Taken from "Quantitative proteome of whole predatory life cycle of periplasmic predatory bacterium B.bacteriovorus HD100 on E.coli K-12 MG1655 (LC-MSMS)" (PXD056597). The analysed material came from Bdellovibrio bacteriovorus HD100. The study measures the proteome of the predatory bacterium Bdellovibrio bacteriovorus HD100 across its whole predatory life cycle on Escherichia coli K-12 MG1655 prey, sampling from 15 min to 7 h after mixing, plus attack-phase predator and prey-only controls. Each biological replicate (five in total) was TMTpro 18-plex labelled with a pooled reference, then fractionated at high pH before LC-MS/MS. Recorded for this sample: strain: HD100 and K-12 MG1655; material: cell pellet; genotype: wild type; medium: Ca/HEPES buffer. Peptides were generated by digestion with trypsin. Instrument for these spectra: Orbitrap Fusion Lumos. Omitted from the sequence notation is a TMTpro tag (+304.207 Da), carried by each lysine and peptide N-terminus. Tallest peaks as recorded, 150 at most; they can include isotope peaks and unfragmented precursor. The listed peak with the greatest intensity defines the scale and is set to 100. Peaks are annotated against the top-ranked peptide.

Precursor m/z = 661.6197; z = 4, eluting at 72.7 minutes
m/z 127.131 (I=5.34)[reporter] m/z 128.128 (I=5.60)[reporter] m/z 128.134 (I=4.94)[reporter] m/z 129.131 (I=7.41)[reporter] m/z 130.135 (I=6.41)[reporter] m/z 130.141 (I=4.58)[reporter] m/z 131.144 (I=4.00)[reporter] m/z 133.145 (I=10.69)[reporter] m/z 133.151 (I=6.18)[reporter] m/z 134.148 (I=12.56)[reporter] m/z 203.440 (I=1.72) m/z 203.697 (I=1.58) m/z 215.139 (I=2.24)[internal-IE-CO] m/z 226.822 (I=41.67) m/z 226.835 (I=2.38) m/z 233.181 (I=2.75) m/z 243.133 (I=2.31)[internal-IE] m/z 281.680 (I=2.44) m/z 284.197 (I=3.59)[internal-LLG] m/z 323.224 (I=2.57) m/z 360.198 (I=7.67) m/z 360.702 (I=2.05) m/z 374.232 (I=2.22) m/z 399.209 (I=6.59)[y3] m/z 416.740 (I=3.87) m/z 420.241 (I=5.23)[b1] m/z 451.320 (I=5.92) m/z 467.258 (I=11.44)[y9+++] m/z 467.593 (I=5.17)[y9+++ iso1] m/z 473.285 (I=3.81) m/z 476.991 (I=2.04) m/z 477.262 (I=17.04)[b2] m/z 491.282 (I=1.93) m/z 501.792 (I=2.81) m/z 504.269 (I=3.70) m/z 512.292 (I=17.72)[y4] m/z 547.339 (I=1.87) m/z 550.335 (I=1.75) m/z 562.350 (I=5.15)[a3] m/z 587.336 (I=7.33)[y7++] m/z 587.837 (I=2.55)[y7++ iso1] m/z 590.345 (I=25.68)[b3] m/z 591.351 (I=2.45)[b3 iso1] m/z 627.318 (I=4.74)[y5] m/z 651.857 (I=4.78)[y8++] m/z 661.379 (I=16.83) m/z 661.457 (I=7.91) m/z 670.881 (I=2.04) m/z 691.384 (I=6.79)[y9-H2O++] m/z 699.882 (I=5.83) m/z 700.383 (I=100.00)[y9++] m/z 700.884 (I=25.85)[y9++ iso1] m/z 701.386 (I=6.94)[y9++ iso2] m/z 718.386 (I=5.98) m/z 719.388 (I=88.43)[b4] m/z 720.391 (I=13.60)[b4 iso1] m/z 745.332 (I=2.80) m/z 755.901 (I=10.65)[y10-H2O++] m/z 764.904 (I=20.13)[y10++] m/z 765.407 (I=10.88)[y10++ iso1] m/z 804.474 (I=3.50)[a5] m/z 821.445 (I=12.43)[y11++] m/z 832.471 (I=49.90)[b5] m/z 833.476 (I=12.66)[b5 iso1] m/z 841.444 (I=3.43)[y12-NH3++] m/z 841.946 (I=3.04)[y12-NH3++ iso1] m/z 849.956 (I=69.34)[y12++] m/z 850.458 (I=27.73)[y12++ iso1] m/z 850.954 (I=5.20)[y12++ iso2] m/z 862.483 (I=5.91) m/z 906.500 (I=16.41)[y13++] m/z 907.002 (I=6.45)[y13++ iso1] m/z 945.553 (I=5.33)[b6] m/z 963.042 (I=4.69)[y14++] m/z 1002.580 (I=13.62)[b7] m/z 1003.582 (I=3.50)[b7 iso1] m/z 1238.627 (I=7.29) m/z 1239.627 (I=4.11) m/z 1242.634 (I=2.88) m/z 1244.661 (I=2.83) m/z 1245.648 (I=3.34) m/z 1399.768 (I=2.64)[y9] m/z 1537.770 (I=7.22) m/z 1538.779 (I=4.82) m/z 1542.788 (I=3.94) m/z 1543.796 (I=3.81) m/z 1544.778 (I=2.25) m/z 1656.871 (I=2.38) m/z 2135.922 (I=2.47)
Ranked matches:
1) DGIELLGLEPENKDIHSR (confidence 99%)
Elemental formula: C103[13C]14H193N27[15N]4O37 | Calculated mass: 2642.4525 Da | Precursor mass error: -1.1 ppm | Cleavages seen: 14 of 17 | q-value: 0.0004 | Observed mass: 2642.450 Da | Residues the ladder does not order: N12-K13, H16-R18